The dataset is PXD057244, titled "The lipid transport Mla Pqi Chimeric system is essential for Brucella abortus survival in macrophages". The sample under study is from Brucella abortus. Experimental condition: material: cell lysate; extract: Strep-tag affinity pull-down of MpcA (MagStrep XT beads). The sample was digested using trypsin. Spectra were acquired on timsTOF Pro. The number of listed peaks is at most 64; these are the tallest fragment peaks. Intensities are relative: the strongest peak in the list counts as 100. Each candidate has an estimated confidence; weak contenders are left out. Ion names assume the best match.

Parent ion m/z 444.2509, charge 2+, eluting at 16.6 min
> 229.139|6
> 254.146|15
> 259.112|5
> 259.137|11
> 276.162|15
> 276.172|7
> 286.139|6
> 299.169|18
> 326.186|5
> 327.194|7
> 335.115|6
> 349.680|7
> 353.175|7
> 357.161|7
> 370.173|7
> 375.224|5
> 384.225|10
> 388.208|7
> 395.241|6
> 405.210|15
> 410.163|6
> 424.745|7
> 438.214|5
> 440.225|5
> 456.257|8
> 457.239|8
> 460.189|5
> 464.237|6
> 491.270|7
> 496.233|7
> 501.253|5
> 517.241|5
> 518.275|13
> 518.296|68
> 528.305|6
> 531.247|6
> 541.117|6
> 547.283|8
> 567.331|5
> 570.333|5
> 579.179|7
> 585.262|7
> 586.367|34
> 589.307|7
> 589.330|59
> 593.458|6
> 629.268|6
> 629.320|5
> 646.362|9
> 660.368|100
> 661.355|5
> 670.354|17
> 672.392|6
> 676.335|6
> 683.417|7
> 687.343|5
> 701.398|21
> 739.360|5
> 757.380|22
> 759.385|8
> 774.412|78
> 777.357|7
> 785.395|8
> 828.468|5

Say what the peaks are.
y3 405.210, y4 518.296, y5 589.330, y6 660.368, y7 774.412, b3 299.169, y2-NH3 259.137, y7-NH3 757.380

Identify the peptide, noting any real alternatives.
- LNAALETR (0.99)

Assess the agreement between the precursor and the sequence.
The expected m/z is 444.2509, making the error 0.0 ppm.

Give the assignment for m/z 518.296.
That peak, m/z 518.296, is y4: the last 4 residues (LETR), charge 1+.

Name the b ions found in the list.
b3.

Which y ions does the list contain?
y3, y4, y5, y6 and y7.